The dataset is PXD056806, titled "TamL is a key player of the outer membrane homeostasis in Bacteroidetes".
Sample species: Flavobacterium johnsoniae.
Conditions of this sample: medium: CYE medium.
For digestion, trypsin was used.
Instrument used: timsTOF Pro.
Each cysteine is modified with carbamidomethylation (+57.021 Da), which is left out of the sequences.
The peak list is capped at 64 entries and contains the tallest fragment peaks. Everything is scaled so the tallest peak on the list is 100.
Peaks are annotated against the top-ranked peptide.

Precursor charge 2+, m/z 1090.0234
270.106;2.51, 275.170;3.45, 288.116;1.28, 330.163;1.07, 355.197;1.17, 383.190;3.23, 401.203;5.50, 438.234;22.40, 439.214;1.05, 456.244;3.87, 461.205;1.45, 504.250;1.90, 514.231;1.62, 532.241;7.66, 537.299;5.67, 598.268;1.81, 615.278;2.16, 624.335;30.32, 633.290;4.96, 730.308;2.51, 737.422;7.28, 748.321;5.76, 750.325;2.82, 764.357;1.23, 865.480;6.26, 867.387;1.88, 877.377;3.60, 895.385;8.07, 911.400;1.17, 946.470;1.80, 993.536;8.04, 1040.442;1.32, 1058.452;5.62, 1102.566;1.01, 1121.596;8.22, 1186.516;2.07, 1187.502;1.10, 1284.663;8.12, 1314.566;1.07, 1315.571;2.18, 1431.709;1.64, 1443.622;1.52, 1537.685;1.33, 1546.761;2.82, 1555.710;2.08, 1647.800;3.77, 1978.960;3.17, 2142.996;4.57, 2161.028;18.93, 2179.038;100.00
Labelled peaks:
275.170,y2
438.234,y3
537.299,y4
624.335,y5
737.422,y6
865.480,y7
993.536,y8
1121.596,y9
1284.663,y10
1431.709,y11
1546.761,y12
1647.800,y13
946.470,y15++
1978.960,y16
288.116,b3
401.203,b4
532.241,b5
633.290,b6
748.321,b7
895.385,b8
1058.452,b9
1186.516,b10
1314.566,b11
1555.710,b13
270.106,b3-H2O
383.190,b4-H2O
514.231,b5-H2O
615.278,b6-H2O
730.308,b7-H2O
877.377,b8-H2O
1040.442,b9-H2O
1537.685,b13-H2O
504.250,a5
867.387,a8
2179.038,precursor
461.205,internal ESLM
Leading candidate: AESLMTDFYQQQISVYQK
Chance of being right: 99%
Not ruled out: nothing close
Calculated mass: 2178.0303 Da; Precursor mass error: +0.9 ppm; Matched intensity: 87%; Bond coverage: 15 of 17; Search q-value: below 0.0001; Protein match: Outer membrane protein TolC (SAMN05444388_104238, A0A1M5MND3); Position in protein: 240-257; Organism: Flavobacterium johnsoniae; Measured neutral mass: 2178.032 Da; Stretches of unproven order: A1-E2, Q17-K18